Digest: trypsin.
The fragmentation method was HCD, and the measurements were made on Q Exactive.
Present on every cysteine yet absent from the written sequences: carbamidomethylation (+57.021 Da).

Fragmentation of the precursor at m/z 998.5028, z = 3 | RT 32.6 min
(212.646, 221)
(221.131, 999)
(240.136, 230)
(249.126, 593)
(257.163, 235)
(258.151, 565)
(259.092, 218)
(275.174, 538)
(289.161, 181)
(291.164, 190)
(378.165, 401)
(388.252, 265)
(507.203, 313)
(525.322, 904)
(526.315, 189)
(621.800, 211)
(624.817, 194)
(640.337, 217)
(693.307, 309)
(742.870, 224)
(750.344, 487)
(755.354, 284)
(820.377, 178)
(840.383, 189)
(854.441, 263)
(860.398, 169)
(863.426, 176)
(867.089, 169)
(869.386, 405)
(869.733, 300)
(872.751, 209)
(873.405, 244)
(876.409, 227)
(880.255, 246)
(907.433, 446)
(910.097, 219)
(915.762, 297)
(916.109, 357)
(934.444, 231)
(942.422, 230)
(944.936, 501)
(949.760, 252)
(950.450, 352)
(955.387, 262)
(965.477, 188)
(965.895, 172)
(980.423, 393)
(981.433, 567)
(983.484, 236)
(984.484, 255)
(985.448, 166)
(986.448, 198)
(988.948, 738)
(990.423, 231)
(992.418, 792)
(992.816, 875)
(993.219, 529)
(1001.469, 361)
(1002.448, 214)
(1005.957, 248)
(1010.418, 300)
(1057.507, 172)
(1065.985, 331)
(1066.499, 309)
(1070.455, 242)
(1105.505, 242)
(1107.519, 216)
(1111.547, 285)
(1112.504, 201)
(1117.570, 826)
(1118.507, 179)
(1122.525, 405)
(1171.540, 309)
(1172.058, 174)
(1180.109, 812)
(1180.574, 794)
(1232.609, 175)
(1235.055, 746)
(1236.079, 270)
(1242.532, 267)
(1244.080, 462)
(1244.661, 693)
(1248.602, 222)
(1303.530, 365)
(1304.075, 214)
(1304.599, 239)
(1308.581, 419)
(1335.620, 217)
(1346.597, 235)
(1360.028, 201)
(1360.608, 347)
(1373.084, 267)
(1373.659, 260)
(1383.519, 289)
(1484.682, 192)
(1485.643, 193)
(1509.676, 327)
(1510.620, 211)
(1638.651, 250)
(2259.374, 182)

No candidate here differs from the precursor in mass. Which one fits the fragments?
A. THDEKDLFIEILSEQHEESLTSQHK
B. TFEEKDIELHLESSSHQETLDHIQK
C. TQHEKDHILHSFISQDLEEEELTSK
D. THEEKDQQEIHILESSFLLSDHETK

Answer: B, TFEEKDIELHLESSSHQETLDHIQK. Series b and y, matched ions: 1 for A, 16 for B, 2 for C and 1 for D.

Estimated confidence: 0.99
Peak annotations: 221.131 is a2; 249.126 is b2; 275.174 is y2; 378.165 is b3; 388.252 is y3; 507.203 is b4; 525.322 is y4; 621.800 is b10++; 624.817 is y10++; 640.337 is y5; 742.870 is b12++; 750.344 is b6; 755.354 is y13++; 863.426 is b7; 873.405 is b15++; 992.816 is parent-NH3+++; 1005.957 is b17++; 1057.507 is y18-NH3++; 1111.547 is y9; 1112.504 is b19-NH3++; 1171.540 is y20-NH3++; 1235.055 is b21++; 1248.602 is y10